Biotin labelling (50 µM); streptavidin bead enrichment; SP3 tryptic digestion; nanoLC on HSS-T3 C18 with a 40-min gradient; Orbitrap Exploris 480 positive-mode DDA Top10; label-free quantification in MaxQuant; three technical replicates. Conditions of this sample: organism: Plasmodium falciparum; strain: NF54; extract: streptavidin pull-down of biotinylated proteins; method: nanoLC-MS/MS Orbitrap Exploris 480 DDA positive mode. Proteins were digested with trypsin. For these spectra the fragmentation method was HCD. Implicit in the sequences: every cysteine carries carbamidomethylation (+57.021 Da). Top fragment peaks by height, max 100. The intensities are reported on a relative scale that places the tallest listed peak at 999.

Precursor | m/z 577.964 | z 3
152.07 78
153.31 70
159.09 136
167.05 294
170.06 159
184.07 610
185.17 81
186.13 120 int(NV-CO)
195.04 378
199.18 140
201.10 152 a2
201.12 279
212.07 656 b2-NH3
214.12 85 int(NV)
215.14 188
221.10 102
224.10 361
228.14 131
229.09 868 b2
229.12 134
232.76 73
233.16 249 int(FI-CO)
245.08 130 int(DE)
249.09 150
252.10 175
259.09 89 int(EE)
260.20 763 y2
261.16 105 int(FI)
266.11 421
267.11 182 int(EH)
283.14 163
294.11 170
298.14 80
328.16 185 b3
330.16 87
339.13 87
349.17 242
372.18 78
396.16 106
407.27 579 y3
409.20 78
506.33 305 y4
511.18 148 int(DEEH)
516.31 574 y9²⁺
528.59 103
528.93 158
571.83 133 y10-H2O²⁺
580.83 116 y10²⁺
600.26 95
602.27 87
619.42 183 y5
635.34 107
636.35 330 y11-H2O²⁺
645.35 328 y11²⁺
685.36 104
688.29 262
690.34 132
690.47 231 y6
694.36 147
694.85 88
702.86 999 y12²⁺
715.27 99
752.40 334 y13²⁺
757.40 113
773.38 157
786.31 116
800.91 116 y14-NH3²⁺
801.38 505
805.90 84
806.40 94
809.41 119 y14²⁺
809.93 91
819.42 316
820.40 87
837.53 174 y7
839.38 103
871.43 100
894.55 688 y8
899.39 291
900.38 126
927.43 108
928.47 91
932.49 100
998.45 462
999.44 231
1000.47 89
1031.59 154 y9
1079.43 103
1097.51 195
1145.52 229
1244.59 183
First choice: NNVDEEHGFALVFIK
Est. probability: 99%
Not ruled out: none
Mods: none
Monoisotopic mass: 1730.8628 Da
Bonds covered: 13 of 14
Precursor neutral mass: 1730.870 Da